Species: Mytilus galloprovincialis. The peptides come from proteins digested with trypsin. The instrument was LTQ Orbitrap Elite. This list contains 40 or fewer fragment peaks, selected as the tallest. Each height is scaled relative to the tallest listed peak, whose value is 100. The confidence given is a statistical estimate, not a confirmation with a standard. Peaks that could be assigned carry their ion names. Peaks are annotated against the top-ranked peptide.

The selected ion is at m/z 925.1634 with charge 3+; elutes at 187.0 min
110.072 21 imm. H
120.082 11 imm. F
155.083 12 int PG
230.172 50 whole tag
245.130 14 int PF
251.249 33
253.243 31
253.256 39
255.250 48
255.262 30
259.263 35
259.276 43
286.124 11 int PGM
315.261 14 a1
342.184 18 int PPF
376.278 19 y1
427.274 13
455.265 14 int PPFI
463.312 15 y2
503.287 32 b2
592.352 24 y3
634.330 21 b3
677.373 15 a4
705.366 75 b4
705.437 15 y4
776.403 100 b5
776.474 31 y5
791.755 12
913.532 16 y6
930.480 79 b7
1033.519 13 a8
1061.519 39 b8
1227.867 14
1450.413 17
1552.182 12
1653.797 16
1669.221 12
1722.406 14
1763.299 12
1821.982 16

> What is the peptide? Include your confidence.
  (tmt)-IC(cam)MAAPGMLTPPFIMHALESK(tmt) (confidence 99%)

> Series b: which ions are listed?
b2, b3, b4, b5, b7 and b8.

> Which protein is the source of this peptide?
Sideroflexin 1 (AM593_04273, A0A3L5TR51), residues 88 to 108.

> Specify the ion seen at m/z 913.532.
Peak m/z 913.532 -> y6: the last 6 residues (HALESK), charge 1+.